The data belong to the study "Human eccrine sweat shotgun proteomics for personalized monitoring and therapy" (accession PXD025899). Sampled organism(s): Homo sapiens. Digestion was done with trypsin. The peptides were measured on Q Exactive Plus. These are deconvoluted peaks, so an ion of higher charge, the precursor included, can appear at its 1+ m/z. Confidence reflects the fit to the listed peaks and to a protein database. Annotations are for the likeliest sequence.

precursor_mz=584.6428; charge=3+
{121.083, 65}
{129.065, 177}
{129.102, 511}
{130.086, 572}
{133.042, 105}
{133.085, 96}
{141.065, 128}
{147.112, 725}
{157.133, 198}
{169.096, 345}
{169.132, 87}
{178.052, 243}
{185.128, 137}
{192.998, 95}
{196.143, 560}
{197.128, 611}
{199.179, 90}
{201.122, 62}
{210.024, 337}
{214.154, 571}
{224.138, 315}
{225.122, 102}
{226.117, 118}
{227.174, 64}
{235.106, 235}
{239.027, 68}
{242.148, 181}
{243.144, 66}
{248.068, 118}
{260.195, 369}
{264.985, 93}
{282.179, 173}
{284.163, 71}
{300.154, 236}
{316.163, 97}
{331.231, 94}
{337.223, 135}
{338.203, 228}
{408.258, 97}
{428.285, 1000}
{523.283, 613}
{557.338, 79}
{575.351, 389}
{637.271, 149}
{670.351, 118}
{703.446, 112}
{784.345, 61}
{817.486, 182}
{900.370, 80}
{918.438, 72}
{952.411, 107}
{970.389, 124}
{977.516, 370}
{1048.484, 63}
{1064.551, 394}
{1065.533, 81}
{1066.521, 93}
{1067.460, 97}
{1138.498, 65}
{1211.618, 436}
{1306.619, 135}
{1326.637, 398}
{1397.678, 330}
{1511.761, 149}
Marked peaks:
147.112	y1
260.195	y2
331.231	y3
428.285	y4
575.351	y5
703.446	y6
817.486	y7
977.516	y8
1064.551	y9
1211.618	y10
1326.637	y11
1397.678	y12
242.148	b2
129.102	y1-H2O
130.086	y1-NH3
224.138	b2-H2O
225.122	b2-NH3
337.223	b3-H2O
338.203	b3-NH3
408.258	b4-H2O
523.283	b5-H2O
670.351	b6-H2O
1306.619	b11-H2O
214.154	a2
157.133	internal LA-CO
169.096	internal PA
185.128	internal LA
199.179	internal LL-CO
227.174	internal LL
235.106	internal FS
243.144	internal NK
248.068	internal SC[Carbamidomethyl]
282.179	internal PAI
300.154	internal LAD
316.163	internal FPA
133.042	imm C(cam)
Top candidate: QLLADFSC[Carbamidomethyl]NKFPAIK [99%]
Modifications: carbamidomethylation on C8
Monoisotopic mass: 1750.9076 Da
Precursor mass error: -0.6 ppm
Explained intensity: 72%
Bonds covered: 13 of 14
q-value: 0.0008
Order not fixed by the main ion series: Q1-L2